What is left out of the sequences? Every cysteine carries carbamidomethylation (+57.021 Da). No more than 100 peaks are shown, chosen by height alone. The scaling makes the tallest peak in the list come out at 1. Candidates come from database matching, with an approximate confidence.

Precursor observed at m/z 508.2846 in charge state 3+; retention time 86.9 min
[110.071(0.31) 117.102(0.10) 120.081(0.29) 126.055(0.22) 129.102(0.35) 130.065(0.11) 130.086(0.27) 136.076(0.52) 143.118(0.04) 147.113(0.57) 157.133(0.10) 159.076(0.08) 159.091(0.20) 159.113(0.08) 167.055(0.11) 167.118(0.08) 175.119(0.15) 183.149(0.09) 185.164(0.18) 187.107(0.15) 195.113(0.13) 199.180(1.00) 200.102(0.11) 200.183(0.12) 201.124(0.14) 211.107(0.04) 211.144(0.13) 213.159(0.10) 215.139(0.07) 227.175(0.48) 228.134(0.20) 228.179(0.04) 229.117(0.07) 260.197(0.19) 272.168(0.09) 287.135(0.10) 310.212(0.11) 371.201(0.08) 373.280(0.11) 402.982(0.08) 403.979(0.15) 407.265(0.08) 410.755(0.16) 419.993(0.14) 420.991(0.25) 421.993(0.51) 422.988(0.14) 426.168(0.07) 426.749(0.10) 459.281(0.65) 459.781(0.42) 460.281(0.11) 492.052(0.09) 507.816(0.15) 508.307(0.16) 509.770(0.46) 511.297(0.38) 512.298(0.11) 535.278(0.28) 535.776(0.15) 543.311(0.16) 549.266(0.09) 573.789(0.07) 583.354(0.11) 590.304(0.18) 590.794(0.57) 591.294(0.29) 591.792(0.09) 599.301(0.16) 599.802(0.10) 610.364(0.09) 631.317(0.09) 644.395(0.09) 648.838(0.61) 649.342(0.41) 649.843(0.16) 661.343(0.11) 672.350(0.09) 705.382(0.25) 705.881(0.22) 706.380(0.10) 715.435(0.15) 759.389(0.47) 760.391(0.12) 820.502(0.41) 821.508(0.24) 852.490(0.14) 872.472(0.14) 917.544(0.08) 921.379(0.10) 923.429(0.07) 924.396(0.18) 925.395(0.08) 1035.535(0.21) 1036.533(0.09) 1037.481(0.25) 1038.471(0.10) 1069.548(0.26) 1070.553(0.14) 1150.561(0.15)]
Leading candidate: ILVQGCHAAAELIK (firm)
Calculated monoisotopic mass: 1521.8337 Da; Precursor error: -1.2 ppm; Explained intensity: 41%; Bond coverage: 10 of 13; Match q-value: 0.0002; From protein: Beta-2-syntrophin (SNTB2, Q13425); Protein positions: 431-444; Neutral mass: 1521.832 Da
Fragment matches: 110.071 -> immonium H, 129.102 -> y1-H2O, 130.086 -> y1-NH3, 147.113 -> y1, 199.180 -> a2, 200.183 -> a2 iso1, 227.175 -> b2, 228.179 -> b2 iso1, 260.197 -> y2, 373.280 -> y3, 426.749 -> y8 2+, 535.278 -> y10 2+, 535.776 -> y10 2+ iso1, 590.304 -> y11-H2O 2+, 590.794 -> y11-NH3 2+, 591.294 -> y11-NH3 2+ iso1, 591.792 -> y11-NH3 2+ iso2, 599.301 -> y11 2+, 599.802 -> y11 2+ iso1, 644.395 -> y6, 648.838 -> y12 2+, 649.342 -> y12 2+ iso1, 649.843 -> y12 2+ iso2, 705.382 -> y13 2+, 705.881 -> y13 2+ iso1, 706.380 -> y13 2+ iso2, 715.435 -> y7, 852.490 -> y8, 1069.548 -> y10, 1070.553 -> y10 iso1, 1150.561 -> b11

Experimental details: Source species: Homo sapiens. Conditions of this sample: strain: MiaPaCa-2; material: cell lysate immunoprecipitate; genotype: Flag-NUPR1 overexpression; treatment: glucose starvation; time: 24 h; extract: anti-Flag immunoprecipitation. Proteins were subjected to digestion with trypsin. Instrument: Q Exactive Plus; fragmentation: HCD.